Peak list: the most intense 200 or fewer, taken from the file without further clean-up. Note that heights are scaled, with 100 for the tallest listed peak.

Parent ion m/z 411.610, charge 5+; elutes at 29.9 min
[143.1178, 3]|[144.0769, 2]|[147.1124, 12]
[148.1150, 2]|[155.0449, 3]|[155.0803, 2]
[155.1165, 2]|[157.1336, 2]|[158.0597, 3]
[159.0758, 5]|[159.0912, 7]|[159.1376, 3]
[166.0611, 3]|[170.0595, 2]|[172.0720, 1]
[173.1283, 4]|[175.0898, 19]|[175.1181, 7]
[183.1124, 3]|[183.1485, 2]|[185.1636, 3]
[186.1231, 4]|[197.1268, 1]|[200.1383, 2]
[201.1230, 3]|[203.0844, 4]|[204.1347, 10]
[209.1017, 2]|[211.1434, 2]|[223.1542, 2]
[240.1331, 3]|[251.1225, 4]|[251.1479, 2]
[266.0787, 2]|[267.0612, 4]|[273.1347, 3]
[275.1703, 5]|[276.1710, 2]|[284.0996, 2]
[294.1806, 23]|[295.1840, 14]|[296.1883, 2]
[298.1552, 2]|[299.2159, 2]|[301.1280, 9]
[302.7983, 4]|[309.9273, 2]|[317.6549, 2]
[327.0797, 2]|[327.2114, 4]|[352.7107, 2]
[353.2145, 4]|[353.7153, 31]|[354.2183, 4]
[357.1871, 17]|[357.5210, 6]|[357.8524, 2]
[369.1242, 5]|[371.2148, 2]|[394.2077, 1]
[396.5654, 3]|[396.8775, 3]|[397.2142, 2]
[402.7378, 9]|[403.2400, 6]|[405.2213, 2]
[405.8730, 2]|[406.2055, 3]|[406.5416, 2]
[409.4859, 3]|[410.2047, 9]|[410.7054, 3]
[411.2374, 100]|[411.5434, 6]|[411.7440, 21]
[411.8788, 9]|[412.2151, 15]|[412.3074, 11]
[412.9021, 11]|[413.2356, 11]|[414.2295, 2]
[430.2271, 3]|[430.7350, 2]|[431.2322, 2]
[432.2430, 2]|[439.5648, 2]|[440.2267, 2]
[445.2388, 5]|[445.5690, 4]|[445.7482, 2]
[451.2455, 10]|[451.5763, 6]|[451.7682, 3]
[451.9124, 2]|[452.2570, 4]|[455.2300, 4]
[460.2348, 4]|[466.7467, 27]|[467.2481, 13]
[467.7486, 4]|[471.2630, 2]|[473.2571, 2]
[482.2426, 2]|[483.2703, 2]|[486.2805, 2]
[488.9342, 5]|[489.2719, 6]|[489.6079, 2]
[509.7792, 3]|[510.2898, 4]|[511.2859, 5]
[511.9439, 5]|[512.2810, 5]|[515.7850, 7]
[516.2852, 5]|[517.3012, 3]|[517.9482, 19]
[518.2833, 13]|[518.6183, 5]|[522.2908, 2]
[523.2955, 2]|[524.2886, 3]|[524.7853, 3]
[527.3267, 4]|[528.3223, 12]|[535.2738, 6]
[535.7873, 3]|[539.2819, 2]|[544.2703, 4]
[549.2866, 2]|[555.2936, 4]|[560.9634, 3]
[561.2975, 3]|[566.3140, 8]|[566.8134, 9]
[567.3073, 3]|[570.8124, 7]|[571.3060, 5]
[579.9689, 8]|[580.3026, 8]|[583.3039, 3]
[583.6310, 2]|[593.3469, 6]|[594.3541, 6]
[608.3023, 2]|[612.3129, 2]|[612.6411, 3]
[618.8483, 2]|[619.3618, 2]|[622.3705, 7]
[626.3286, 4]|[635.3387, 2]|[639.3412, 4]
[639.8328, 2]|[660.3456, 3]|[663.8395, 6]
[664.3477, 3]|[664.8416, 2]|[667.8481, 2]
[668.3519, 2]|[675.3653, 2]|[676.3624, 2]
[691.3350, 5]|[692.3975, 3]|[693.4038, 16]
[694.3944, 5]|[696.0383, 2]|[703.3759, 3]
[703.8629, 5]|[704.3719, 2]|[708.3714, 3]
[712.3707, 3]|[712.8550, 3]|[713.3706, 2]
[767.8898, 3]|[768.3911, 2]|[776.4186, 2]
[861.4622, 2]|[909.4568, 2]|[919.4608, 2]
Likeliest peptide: AMNGESLDGRQIRVDHAGK 99%
Calculated mass: 2053.0123 Da | Organism: Mus musculus
Marked peaks: 147.1124 is y1, 148.1150 is y1 iso1, 175.0898 is a2, 186.1231 is y2-H2O, 203.0844 is b2, 204.1347 is y2, 275.1703 is y3, 451.2455 is y12 3+, 451.5763 is y12 3+ iso1, 451.9124 is y12 3+ iso2, 488.9342 is y13 3+, 489.2719 is y13 3+ iso1, 489.6079 is y13 3+ iso2, 512.2810 is y9 2+, 517.9482 is y14 3+, 518.2833 is y14 3+ iso1, 518.6183 is y14 3+ iso2, 560.9634 is y15 3+, 561.2975 is y15 3+ iso1, 579.9689 is y16 3+, 580.3026 is y16 3+ iso1, 618.8483 is y11 2+, 626.3286 is y6, 667.8481 is y12-NH3 2+, 668.3519 is y12-NH3 2+ iso1, 776.4186 is y14 2+

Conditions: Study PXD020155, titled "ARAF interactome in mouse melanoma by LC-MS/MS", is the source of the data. The sample was sourced from Mus musculus. Sample conditions: strain: NRAS-mutated mouse melanoma cells; material: cultured melanoma cells; medium: HAM F-12 with 10% fetal bovine serum; extract: anti-ARAF immunoprecipitation, on-bead tryptic digest. The proteins were cleaved with trypsin. For these measurements the instrument was Q Exactive HF-X and fragmentation was done by HCD.